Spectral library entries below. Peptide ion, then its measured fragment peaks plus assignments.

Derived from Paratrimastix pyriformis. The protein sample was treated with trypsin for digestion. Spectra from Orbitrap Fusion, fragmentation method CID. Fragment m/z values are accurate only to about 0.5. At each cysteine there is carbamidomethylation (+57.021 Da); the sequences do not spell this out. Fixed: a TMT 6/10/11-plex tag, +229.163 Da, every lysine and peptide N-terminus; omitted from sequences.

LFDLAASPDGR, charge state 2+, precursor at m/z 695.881
215.15 2 y2-NH3
230.29 8
232.15 45 y2
315.31 5 a1
330.17 1
343.30 14 b1
366.27 1
376.26 1
384.33 2
409.27 1
427.16 6 y4-NH3
444.19 5 y4
462.24 1
471.19 2
490.24 8 b2
507.36 2
508.28 2
513.11 1
514.20 3 y5-NH3
531.17 6 y5
532.08 1 y5 isotope
533.36 1
602.25 10 y6
604.09 2
605.23 100 b3
606.37 5 b3 isotope
633.06 2
660.81 2
663.72 5
673.31 12 y7
674.73 3
679.83 1
680.75 5
684.26 3
686.85 17 precursor-H2O^2+
718.37 12 b4
758.53 1
768.41 3 y8-H2O
786.35 88 y8
787.53 5 y8 isotope
788.59 1
789.45 21 b5
790.54 2 b5 isotope
804.33 1
860.50 22 b6
861.81 1
883.32 1
901.45 10 y9
919.55 2 a7
929.55 6 b7-H2O
947.62 30 b7
950.48 1
1048.64 27 y10
1141.72 3 b9-H2O
1159.71 84 b9
1160.90 3 b9 isotope
1161.82 10
1215.54 2
1216.75 2 b10
1232.65 12
1233.66 12
1234.76 3
1235.76 3
1236.69 4
Certainty: firm

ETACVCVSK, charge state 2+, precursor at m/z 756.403
230.24 20
331.27 15 a1
359.25 42 b1
376.28 26 y1
416.26 7
432.28 7 a2
442.39 3 b2-H2O
459.26 4
460.26 35 b2
463.23 55 y2
463.84 4
487.20 5
503.24 7 a3
513.40 5 b3-H2O
531.24 29 b3
562.30 24 y3
600.20 11
663.32 16 a4
677.16 6
677.84 9
679.54 3
690.41 5
691.40 73 b4
699.29 11
704.02 4
705.26 4
710.87 27
722.33 91 y4
723.37 9 y4 isotope
724.27 4
725.13 6
733.21 4
734.46 40
735.45 8
738.51 17
740.21 6
741.48 4
744.37 7
747.48 100 precursor-H2O^2+
762.38 9 a5
790.41 38 b5
791.70 4
821.42 39 y5
859.40 7
922.27 5
950.43 37 b6
958.47 7
981.53 56 y6
1021.38 5
1049.58 40 b7
1052.69 46 y7
1136.60 25 b8
1153.93 92 y8
1282.71 23
1283.94 4
1336.75 5
1337.62 4
1339.73 7
1353.76 41
1354.74 91
1355.77 19
1356.75 31
1357.71 36
1358.71 7
Certainty: firm

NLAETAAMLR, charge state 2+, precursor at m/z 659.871
230.16 11
271.27 5 y2-NH3
315.27 4
316.25 5 a1
329.27 4
343.20 8
344.29 31 b1
370.75 8
376.49 5
389.08 4
402.26 8 y3-NH3
406.25 14
415.20 7
429.22 19 a2
442.26 5
450.77 5
456.34 11
457.27 47 b2
477.13 6
490.29 5 y4
528.29 23 b3
542.91 5
545.38 4
587.09 4
610.10 4
614.93 5
617.44 6
618.61 8
627.35 5
628.17 5
628.82 7
629.46 12 a4
637.81 23
638.75 10
641.97 12
642.66 6
644.22 11
645.25 10
647.72 8
648.42 10
651.05 100 precursor-H2O^2+
673.52 8
674.40 6
675.40 6
685.20 5
740.27 4
742.47 6
758.38 5 b5
791.43 15 y7
829.51 12 b6
862.37 39 y8
900.49 36 b7
909.68 5
910.35 5
911.00 5
975.54 23 y9
1031.44 22 b8
1089.66 13
1144.69 14 b9
1160.64 9
1161.62 12
1162.62 20
1163.63 20
1164.65 14
Certainty: firm